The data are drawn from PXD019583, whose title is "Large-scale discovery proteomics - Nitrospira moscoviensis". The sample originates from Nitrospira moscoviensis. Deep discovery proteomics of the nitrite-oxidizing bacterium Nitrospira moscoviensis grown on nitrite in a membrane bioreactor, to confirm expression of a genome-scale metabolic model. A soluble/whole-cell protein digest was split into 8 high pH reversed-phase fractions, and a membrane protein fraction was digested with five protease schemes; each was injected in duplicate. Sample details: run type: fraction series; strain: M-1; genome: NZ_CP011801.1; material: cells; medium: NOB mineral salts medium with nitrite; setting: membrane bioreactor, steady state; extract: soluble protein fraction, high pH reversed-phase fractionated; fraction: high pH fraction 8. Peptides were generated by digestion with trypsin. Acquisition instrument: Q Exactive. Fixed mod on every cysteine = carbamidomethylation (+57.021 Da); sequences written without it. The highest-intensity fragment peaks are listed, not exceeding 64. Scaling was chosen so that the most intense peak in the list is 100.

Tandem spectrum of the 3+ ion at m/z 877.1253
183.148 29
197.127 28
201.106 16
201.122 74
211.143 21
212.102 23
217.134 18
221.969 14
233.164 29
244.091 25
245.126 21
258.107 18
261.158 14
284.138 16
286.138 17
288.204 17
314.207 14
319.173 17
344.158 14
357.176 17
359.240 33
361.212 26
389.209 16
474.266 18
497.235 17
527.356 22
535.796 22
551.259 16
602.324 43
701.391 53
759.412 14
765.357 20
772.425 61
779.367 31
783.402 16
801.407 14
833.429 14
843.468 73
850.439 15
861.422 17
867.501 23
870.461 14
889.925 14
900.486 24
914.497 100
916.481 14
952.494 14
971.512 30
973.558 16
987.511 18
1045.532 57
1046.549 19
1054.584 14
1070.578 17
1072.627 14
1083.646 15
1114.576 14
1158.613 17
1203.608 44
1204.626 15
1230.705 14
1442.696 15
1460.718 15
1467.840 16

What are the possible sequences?
TVLSQQSGVAVVGEAGTMAAAVQDALR [confident, 99%]

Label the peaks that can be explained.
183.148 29 ?
197.127 28 ?
201.106 16 ?
201.122 74 b2
211.143 21 ?
212.102 23 ?
217.134 18 ?
221.969 14 ?
233.164 29 ?
244.091 25 internal QD
245.126 21 ?
258.107 18 internal GEA
261.158 14 ?
284.138 16 ?
286.138 17 internal VGE
288.204 17 y2
314.207 14 b3
319.173 17 ?
344.158 14 internal SQQ
357.176 17 internal VGEA
359.240 33 y3
361.212 26 ?
389.209 16 ?
474.266 18 y4
497.235 17 ?
527.356 22 ?
535.796 22 ?
551.259 16 ?
602.324 43 y5
701.391 53 y6
759.412 14 ?
765.357 20 ?
772.425 61 y7
779.367 31 ?
783.402 16 b8-H2O
801.407 14 b8
833.429 14 ?
843.468 73 y8
850.439 15 ?
861.422 17 ?
867.501 23 ?
870.461 14 ?
889.925 14 ?
900.486 24 b9
914.497 100 y9
916.481 14 ?
952.494 14 ?
971.512 30 b10
973.558 16 ?
987.511 18 ?
1045.532 57 y10
1046.549 19 ?
1054.584 14 ?
1070.578 17 b11
1072.627 14 ?
1083.646 15 ?
1114.576 14 ?
1158.613 17 ?
1203.608 44 y12
1204.626 15 ?
1230.705 14 ?
1442.696 15 y15-H2O
1460.718 15 y15
1467.840 16 ?

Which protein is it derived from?
Transcriptional regulatory protein DevR (DosR) (devR, A0A0K2G6X7), residues 26 to 52.

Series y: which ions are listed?
y2, y3, y4, y5, y6, y7, y8, y9, y10, y12 and y15.